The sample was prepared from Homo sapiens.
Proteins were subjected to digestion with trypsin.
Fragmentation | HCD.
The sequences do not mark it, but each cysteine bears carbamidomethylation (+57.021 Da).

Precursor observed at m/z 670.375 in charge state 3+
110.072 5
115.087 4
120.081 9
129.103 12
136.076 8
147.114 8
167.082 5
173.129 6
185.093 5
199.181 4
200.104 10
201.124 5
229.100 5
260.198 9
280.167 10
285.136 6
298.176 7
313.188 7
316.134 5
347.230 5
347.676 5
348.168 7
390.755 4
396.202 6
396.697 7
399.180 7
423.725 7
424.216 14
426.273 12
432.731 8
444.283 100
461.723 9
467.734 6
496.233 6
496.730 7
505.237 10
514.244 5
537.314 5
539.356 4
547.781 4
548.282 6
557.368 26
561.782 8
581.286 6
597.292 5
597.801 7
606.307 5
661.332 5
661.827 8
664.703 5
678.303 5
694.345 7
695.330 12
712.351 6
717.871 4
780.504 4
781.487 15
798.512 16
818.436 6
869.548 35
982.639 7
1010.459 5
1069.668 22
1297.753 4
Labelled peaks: {"110.072": "H immonium", "120.081": "F immonium", "129.103": "y1-H2O", "147.114": "y1", "167.082": "internal PS-H2O", "173.129": "internal SI-CO", "185.093": "internal PS", "200.104": "internal AQ", "201.124": "internal SI", "229.100": "internal PM", "260.198": "y2", "280.167": "internal LPS-H2O", "285.136": "internal FH", "298.176": "internal LPS", "313.188": "internal IAQ", "316.134": "internal PMS", "347.230": "y3", "347.676": "b6-H2O 2+", "348.168": "b6-NH3 2+", "390.755": "y7-H2O 2+", "396.202": "b7-H2O 2+", "396.697": "b7-NH3 2+", "399.180": "internal FHN", "426.273": "y4-H2O", "444.283": "y4", "461.723": "b8-H2O 2+", "496.233": "internal FHNP", "505.237": "b9-H2O 2+", "514.244": "b9 2+", "539.356": "y5-H2O", "557.368": "y5", "561.782": "b10-H2O 2+", "581.286": "b5-NH3", "597.292": "b11-H2O 2+", "606.307": "b11 2+", "661.332": "b12-H2O 2+", "661.827": "b12-NH3 2+", "664.703": "precursor-NH3 3+", "694.345": "b6-H2O", "695.330": "b6-NH3", "712.351": "b6", "717.871": "b13-H2O 2+", "780.504": "y7-H2O", "781.487": "y7-NH3", "798.512": "y7", "869.548": "y8", "982.639": "y9", "1010.459": "b9-NH3", "1069.668": "y10", "1297.753": "y12"}
Best candidate: QGKFHNPMSIAQILPSLK [0.99]
Elemental formula: C91H149N25O24S | Share of listed intensity explained: 85% | Taxon: Homo sapiens | Neutral mass: 2008.103 Da